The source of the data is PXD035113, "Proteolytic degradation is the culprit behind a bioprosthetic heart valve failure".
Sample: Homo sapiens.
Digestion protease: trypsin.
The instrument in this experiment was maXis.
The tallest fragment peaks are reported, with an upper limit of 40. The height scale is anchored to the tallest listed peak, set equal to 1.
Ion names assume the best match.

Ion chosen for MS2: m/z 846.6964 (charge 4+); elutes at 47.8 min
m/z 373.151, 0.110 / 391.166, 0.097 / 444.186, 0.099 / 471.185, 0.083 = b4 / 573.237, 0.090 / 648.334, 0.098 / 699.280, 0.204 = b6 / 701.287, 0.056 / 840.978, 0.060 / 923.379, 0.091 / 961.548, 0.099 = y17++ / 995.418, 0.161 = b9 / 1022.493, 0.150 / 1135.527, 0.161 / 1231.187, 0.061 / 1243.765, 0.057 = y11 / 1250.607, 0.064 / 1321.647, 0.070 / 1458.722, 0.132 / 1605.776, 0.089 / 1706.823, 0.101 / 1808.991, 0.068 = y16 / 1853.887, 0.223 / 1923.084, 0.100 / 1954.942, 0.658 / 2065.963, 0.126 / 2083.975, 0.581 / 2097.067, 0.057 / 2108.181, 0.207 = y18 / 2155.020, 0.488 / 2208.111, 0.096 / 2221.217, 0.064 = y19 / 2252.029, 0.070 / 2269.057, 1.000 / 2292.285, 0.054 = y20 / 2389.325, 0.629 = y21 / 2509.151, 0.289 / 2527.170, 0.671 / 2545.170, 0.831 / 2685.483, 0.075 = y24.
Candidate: [+57.0215]-NPSDPMPQAPALWIETTAYALLHLLLHEGK (prob. 30%); alternatively NPSD[+57.0215]PMPQAPALWIETTAYALLHLLLHEGK (prob. 5%); alternatively another sequence or form (prob. 65%)
Neutral mass: 3382.756 Da